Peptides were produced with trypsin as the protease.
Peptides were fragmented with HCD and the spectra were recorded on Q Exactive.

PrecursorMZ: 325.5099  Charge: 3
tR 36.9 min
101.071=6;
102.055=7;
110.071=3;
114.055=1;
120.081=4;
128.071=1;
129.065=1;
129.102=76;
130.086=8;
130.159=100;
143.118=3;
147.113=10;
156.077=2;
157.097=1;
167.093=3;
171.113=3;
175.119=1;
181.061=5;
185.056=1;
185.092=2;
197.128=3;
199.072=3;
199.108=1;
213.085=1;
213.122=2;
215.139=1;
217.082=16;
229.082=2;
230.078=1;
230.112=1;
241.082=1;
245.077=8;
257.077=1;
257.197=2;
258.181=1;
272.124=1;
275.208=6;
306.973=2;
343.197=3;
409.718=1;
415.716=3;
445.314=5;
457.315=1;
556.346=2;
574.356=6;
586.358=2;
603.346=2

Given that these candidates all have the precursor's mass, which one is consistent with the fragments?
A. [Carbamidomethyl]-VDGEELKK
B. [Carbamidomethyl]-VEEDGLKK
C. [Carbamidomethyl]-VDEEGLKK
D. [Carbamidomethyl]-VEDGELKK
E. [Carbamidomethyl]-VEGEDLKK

C ([Carbamidomethyl]-VDEEGLKK). Matching b and y ions: 5 for A, 5 for B, 7 for C, 5 for D and 4 for E.

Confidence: 90%
Marked peaks: Imm-E at 102.055 | a1 at 129.102 | y1-17 at 130.086 | y1 at 147.113 | b1 at 157.097 | y2-18 at 257.197 | y2-17 at 258.181 | b2 at 272.124 | y2 at 275.208 | y6-18^2 at 343.197 | y7^2 at 409.718 | y4 at 445.314 | y5-18 at 556.346 | y5 at 574.356